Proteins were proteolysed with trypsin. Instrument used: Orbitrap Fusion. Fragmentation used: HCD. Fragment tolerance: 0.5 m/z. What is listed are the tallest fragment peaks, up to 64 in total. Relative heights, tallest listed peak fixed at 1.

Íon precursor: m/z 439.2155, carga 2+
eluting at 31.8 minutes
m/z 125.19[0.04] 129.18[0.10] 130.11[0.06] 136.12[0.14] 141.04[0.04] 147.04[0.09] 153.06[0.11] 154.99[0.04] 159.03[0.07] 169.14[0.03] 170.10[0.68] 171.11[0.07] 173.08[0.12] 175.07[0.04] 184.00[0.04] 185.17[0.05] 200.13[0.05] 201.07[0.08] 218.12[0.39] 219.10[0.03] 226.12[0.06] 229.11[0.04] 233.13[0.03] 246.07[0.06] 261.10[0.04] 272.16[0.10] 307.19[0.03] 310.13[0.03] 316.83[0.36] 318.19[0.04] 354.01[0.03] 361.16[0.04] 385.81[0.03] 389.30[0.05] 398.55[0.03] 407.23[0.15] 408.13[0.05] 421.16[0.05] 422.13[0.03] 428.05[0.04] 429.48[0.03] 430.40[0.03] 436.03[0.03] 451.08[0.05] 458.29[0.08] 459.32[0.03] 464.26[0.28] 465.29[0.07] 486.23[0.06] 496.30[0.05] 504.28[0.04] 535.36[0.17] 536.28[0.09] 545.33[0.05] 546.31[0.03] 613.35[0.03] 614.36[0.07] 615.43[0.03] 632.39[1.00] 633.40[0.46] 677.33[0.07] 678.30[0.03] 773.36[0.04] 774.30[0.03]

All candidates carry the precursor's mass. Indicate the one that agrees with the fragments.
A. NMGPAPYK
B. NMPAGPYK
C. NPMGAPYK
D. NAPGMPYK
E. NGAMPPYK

Choice B (NMPAGPYK).

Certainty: 99%
Ion assignments:
y1 +K: 147.04
y2 +Y: 310.13
y3 +P: 407.23
y4 +G: 464.26
y5 +A: 535.36
y6 +P: 632.39
y6(2+): 316.83
b2 +NM: 246.07
y1-H2O: 129.18
y6-H2O: 614.36
b2-NH3: 229.11
a2: 218.12
imm. Y: 136.12
y3 M+1: 408.13
y4 M+1: 465.29
y6-H2O M+1: 615.43
y6 M+1: 633.40